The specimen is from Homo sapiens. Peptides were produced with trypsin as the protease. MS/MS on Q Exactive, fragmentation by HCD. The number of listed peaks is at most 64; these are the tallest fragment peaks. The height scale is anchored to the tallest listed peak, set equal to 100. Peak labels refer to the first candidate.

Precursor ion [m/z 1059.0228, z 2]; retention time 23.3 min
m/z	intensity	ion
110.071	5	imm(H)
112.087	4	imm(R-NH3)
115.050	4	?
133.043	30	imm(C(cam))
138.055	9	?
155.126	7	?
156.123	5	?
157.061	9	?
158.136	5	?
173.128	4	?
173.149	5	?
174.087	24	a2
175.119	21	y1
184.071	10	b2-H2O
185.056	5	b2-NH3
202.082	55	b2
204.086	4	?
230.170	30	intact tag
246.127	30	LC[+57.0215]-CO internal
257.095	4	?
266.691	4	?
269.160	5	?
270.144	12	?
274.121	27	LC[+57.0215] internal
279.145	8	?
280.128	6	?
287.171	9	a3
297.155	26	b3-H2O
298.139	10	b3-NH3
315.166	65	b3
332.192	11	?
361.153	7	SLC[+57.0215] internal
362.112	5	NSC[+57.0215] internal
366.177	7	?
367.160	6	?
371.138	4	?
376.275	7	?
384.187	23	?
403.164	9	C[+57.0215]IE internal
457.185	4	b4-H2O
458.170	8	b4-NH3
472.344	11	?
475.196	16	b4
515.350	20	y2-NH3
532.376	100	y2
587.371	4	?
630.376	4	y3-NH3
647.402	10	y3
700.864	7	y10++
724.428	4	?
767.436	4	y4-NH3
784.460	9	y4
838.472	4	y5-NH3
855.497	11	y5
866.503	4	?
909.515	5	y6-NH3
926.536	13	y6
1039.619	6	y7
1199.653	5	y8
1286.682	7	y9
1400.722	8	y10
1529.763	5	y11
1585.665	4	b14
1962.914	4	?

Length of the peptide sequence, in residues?
16 amino acid residues.

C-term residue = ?
R, that is, arginine.

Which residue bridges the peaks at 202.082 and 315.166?
A gap of 113.084 fits leucine or isoleucine (L/I), residue mass 113.084.

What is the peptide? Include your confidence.
NSLC[+57.0215]IENSC[+57.0215]IAAHDK[+229.1629]R [99%]

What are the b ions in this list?
b2, b3, b4 and b14.

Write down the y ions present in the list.
y1, y2, y3, y4, y5, y6, y7, y8, y9, y10 and y11.

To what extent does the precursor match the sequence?
Taking 1059.0251 as the calculated m/z, the error equals -2.2 ppm.